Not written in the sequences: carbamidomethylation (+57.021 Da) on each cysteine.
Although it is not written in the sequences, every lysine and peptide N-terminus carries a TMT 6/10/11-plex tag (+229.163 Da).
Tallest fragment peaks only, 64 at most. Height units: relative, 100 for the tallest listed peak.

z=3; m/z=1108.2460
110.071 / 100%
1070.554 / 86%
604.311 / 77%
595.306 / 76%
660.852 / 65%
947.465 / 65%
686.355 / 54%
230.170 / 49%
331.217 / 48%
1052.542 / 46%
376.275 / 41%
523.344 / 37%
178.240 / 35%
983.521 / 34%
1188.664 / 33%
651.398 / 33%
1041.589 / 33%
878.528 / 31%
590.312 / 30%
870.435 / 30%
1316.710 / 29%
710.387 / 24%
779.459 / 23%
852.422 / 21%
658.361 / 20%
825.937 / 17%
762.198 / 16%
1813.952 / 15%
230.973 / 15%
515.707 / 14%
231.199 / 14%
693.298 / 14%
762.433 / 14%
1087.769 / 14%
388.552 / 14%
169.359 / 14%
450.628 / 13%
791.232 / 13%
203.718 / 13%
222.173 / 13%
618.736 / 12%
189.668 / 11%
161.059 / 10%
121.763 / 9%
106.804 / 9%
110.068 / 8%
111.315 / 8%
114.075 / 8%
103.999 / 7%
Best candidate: TPEEPSLSHIVTEEDIQFYVQQFK
Est. probability: 99%
Monoisotopic mass: 3321.7175 Da | Mass error: -0.4 ppm | Cleavages seen: 17 of 23 | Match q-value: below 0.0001 | Neutral mass: 3321.716 Da | Order taken from the database: P2-E4, P5-S6, T12-D15
Fragment annotation:
y1: 376.275
y2: 523.344
y3: 651.398
y4: 779.459
y5: 878.528
y6: 1041.589
y7: 1188.664
y8: 1316.710
b1: 331.217
b4: 686.355
b6: 870.435
b7: 983.521
b8: 1070.554
b9^2+: 604.311
b10^2+: 660.852
b11^2+: 710.387
b15^2+: 947.465
y4-NH3: 762.433
b6-H2O: 852.422
b8-H2O: 1052.542
b9-H2O^2+: 595.306
a4: 658.361
H immonium: 110.071
tag ion: 230.170

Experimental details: The sample was prepared from Felis catus. The sample: material: kidney cortex. The digesting enzyme was trypsin. The spectra were recorded on Orbitrap Fusion Lumos.